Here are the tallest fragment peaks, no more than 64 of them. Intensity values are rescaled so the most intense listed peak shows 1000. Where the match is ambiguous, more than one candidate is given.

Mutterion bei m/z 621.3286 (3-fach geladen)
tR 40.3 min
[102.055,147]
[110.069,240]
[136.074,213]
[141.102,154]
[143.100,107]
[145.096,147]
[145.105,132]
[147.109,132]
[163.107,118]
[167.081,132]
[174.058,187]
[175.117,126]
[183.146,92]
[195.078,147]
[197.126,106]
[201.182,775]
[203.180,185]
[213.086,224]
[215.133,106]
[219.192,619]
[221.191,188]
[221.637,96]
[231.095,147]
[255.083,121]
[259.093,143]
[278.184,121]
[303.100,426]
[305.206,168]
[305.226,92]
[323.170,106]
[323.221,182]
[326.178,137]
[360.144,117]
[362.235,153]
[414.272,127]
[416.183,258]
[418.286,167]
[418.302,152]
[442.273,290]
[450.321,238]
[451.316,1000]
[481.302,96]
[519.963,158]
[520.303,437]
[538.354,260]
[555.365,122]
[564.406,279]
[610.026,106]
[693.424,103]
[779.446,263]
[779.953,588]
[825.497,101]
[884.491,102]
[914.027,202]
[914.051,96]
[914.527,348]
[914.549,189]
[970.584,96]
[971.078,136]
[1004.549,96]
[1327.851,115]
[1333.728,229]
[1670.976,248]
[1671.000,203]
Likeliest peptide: [Acetyl]-MELLPGPADASSISK[iTRAQ8plex]
ID confidence: 0.99
Calculated mass: 1860.9810 Da
Mass error: -9.1 ppm
Matched intensity: 20%
Bonds covered: 7 of 14
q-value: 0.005
Residues whose order the peaks leave open: P5-A10, S11-I13
Explained peaks:
ion	m/z
immonium E	102.06
b_1	174.06
b_2	303.10
b_3	416.18
y_1	451.32
y_2	538.35
y_5	825.50
y_11	1333.73

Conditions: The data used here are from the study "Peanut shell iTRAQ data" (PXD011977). organism=Arachis hypogaea. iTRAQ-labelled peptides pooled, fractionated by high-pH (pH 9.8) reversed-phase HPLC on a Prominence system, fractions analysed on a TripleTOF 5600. Protein cleavage by trypsin. Tandem mass spectra were obtained on TripleTOF 5600.